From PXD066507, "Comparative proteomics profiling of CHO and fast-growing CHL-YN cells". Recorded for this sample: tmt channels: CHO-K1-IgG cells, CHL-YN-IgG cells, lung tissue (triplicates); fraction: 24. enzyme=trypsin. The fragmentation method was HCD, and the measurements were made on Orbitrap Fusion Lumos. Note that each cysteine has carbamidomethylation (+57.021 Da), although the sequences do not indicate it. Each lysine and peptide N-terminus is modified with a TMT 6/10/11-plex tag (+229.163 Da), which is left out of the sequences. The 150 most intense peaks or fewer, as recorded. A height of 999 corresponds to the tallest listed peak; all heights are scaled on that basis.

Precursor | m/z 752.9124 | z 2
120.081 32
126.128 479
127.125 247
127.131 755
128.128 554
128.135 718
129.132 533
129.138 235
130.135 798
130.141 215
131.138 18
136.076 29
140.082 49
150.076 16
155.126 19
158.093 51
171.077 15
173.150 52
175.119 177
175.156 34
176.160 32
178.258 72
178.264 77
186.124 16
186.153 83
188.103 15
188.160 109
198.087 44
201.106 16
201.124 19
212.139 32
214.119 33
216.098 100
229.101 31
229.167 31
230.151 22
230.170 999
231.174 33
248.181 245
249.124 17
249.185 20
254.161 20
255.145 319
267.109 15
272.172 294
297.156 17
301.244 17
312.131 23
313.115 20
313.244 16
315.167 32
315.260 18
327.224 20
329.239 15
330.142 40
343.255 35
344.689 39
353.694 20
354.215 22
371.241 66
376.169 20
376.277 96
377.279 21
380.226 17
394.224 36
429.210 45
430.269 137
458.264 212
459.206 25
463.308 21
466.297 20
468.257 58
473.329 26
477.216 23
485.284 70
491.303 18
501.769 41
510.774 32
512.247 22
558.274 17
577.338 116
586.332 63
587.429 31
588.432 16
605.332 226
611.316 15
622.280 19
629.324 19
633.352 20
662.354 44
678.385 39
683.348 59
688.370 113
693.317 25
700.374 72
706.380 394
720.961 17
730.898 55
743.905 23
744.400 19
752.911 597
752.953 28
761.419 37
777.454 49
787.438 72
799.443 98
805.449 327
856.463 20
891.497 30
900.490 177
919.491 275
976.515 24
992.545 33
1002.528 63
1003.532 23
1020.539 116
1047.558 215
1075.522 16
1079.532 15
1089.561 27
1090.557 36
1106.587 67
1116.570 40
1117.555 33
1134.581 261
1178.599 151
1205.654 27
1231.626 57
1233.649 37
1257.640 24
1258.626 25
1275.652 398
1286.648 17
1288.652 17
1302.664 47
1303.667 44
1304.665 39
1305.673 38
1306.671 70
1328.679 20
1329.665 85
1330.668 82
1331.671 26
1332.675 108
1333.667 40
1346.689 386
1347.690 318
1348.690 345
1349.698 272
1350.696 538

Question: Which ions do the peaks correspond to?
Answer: [(175.12, "y1"), (272.17, "y2"), (371.24, "y3"), (485.28, "y4"), (586.33, "y5"), (700.37, "y6"), (799.44, "y7"), (900.49, "y8"), (1047.56, "y9"), (1178.60, "y10"), (327.22, "b1"), (458.26, "b2"), (605.33, "b3"), (706.38, "b4"), (805.45, "b5"), (919.49, "b6"), (1020.54, "b7"), (1134.58, "b8"), (1233.65, "b9"), (158.09, "y1-NH3"), (254.16, "y2-H2O"), (255.15, "y2-NH3"), (354.22, "y3-NH3"), (468.26, "y4-NH3"), (683.35, "y6-NH3"), (688.37, "b4-H2O"), (787.44, "b5-H2O"), (1002.53, "b7-H2O"), (1116.57, "b8-H2O"), (1117.56, "b8-NH3"), (430.27, "a2"), (577.34, "a3"), (678.39, "a4"), (777.45, "a5"), (891.50, "a6"), (992.55, "a7"), (1106.59, "a8"), (1205.65, "a9"), (743.91, "prec-H2O²⁺"), (752.91, "prec²⁺"), (186.12, "internal-VN-CO"), (188.10, "internal-NT-CO"), (198.09, "internal-NT-H2O"), (201.12, "internal-TV"), (214.12, "internal-VN"), (216.10, "internal-NT"), (249.12, "internal-FT"), (297.16, "internal-TVN-H2O"), (312.13, "internal-NTN-H2O"), (315.17, "internal-TVN"), (330.14, "internal-NTN"), (429.21, "internal-VNTN"), (120.08, "Imm-F"), (230.17, "whole tag"), (126.13, "tag reporter"), (127.13, "tag reporter"), (127.13, "tag reporter"), (128.13, "tag reporter"), (128.14, "tag reporter"), (129.13, "tag reporter"), (129.14, "tag reporter"), (130.14, "tag reporter"), (130.14, "tag reporter"), (131.14, "tag reporter"), (231.17, "whole tag iso1"), (744.40, "prec-H2O²⁺ iso1"), (1003.53, "b7-H2O iso1")]

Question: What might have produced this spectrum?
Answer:
#1 PMFTVNTNVPR: secure, 99%

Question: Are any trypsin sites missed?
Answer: No missed sites.

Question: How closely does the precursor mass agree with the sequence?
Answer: Error +2.1 ppm vs. calculated m/z 752.9108.